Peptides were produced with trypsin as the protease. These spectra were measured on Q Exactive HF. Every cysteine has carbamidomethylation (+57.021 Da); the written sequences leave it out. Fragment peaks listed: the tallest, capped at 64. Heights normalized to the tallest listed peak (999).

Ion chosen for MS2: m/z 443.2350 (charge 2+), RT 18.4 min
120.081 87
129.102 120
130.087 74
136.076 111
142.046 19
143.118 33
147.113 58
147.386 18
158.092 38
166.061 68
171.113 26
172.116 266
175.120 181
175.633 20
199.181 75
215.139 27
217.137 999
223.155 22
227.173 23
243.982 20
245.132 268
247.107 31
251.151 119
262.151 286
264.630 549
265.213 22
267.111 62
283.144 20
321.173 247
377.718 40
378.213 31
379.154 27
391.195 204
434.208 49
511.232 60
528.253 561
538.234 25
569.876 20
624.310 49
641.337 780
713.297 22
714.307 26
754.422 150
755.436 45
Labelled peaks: 217.137 a2; 641.337 y5; 528.253 y4; 264.630 y4++; 262.151 y2; 245.132 b2; 321.173 y5++; 391.195 y3; 175.120 y1; 754.422 y6; 251.151 IH internal; 267.111 HE internal; 511.232 y4-NH3; 377.718 y6++; 158.092 y1-NH3; 223.155 IH-CO internal
Candidate peptides:
1. MIIHESR [secure]
Modified residues: none | Chemical formula: C37H64N12O11S | Calculated monoisotopic mass: 884.4538 Da | Intensity explained: 76% | Bonds covered: 6 of 6 | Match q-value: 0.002 | Cleavage: one end was not made by the enzyme | Stretches of unproven order: none